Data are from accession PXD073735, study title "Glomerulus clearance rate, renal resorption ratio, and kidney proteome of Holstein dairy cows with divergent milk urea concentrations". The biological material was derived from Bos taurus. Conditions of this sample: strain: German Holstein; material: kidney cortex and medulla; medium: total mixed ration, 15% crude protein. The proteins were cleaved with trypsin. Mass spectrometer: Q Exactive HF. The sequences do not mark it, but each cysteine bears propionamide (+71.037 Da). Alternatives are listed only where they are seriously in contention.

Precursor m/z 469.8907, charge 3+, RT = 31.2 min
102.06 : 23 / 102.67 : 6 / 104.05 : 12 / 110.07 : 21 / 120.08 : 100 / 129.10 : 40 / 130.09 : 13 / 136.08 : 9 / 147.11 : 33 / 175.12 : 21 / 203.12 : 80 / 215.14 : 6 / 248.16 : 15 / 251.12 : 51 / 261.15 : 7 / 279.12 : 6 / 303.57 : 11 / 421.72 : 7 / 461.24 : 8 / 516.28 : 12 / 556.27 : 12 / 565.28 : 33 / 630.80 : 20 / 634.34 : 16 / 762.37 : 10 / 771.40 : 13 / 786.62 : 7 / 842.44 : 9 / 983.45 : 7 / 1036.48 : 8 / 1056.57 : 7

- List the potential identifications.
  1. FMGTEAHGESITK: confident, 99%

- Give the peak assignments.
  y1: 147.11
y2: 248.16
y6: 634.34
y7: 771.40
y8: 842.44
y8^2: 421.72
y11^2: 565.28
y12^2: 630.80
b2: 279.12
y1-H2O: 129.10
y1-NH3: 130.09
y11-H2O^2: 556.27
a2: 251.12
internal IT: 215.14
imm E: 102.06
imm M: 104.05
imm H: 110.07
imm F: 120.08

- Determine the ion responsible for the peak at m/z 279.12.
  That's b2 at m/z 279.12, in other words the first 2 residues (FM), charge 1+.

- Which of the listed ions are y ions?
  y1, y2, y6, y7, y8, y11 and y12.

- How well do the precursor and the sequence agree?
  +0.2 ppm, based on a calculated m/z of 469.8906.